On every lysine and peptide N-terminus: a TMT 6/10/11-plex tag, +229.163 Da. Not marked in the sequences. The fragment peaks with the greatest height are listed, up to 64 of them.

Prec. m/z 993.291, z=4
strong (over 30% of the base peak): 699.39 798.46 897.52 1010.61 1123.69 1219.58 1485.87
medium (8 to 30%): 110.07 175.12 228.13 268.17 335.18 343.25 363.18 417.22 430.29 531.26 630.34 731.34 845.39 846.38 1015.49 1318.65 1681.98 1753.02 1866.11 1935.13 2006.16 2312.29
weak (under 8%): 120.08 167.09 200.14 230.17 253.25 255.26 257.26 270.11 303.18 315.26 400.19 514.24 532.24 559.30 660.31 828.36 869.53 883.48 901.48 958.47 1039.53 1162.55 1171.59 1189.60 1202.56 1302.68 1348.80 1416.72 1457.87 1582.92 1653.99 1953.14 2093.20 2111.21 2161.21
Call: LSPGDVVIIPAGHPVAISASSNLNLVGFGINAENNQR, high, 99%
Modifications: only the fixed ones
Share of listed intensity explained: 90%
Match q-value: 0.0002
Species: Pisum sativum
Ions assigned: 110.07 imm. H; 120.08 imm. F; 175.12 y1; 200.14 int NL-CO; 228.13 int NL; 230.17 cleaved tag; 268.17 int PVA; 270.11 int PGD; 303.18 y2; 315.26 a1; 343.25 b1; 363.18 int PAGH; 400.19 y3-NH3; 417.22 y3; 430.29 b2; 514.24 y4-NH3; 531.26 y4; 559.30 int PAGHPV; 660.31 y5; 699.39 b5; 731.34 y6; 798.46 b6; 828.36 y7-NH3; 845.39 y7; 869.53 a7; 897.52 b7; 958.47 y8; 1010.61 b8; 1015.49 y9; 1123.69 b9; 1162.55 y10; 1202.56 y11-NH3; 1219.58 y11; 1318.65 y12; 1348.80 b12; 1457.87 a13; 1485.87 b13; 1582.92 b14; 1653.99 a15; 1681.98 b15; 1753.02 b16; 1866.11 b17; 1935.13 b18-H2O; 1953.14 b18; 2006.16 b19-H2O; 2093.20 b20-H2O; 2111.21 b20; 2312.29 b22

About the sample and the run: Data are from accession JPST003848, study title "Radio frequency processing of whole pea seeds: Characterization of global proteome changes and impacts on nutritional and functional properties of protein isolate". The sample was obtained from Lathyrus oleraceus subsp. oleraceus. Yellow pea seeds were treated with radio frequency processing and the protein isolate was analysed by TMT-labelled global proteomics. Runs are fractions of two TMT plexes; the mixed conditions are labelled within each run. Experimental condition: material: seed protein isolate. Protease used: trypsin. Acquisition instrument: Q Exactive.